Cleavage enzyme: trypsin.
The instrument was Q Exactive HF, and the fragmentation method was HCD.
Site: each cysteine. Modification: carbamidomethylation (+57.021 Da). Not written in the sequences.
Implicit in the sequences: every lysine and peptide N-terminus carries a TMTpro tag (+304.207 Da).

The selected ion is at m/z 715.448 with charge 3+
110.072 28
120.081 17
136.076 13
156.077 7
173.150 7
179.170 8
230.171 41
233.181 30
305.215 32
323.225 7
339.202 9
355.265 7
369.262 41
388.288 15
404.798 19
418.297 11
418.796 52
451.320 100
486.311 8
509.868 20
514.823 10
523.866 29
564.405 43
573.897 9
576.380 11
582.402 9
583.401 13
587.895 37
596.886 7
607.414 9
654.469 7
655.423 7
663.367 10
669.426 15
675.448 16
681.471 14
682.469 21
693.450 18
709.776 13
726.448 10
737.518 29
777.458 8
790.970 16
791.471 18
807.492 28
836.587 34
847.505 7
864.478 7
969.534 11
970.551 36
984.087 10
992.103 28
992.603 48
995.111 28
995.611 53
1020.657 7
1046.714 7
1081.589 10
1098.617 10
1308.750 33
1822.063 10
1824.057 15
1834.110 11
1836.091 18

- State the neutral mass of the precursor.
  By the relation M = (m/z − 1.00728) × 3, M is 2143.322 Da.

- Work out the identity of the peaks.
  136.076 (Imm-Y), 305.215 (intact tag), 339.202 (internal PLQ), 369.262 (b1(2+)), 418.796 (b2(2+)), 451.320 (y1), 523.866 (b4(2+)), 564.405 (y2), 587.895 (b5(2+)), 669.426 (b6(2+)), 693.450 (y3), 709.776 (prec-NH3(3+)), 726.448 (b7(2+)), 737.518 (b1), 790.970 (b8(2+)), 791.471 (b8(2+) M+1), 807.492 (y4), 836.587 (b2), 847.505 (b9(2+)), 970.551 (y5), 1046.714 (b4), 1081.589 (y6-NH3), 1098.617 (y6), 1308.750 (y8)

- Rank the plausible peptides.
  1. KVPLQYNELK, probability 99%